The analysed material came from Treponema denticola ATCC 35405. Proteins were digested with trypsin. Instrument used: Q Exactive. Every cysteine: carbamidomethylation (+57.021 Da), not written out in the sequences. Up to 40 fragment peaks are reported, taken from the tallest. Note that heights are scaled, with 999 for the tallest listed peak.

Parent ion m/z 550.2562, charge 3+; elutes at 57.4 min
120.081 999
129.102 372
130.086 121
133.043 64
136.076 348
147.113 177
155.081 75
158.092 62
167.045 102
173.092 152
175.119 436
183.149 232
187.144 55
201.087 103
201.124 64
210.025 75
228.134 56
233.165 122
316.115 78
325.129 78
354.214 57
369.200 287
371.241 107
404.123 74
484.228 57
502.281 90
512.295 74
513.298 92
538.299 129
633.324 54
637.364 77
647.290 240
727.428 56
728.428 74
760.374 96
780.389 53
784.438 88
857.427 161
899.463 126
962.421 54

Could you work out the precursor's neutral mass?
Computed: 1647.747 Da. Method: (m/z − 1.00728) × 3.

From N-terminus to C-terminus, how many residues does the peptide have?
14 amino acid residues.

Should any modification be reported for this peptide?
No, nothing to report.

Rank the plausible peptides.
CENLGFAPIYDGHR
Probability correct: 99%

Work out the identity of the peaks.
175.119  y1
369.200  y3
484.228  y4
647.290  y5
760.374  y6
857.427  y7
404.123  b3
158.092  y1-NH3
133.043  a1
228.134  internal NL
120.081  imm. F
136.076  imm. Y

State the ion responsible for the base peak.
Assignment for m/z 120.081: imm. F, i.e. the immonium ion of phenylalanine.

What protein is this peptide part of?
Ribonucleoside-diphosphate reductase subunit beta (nrdB, Q73QV8), residues 298 to 311.

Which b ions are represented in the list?
b3.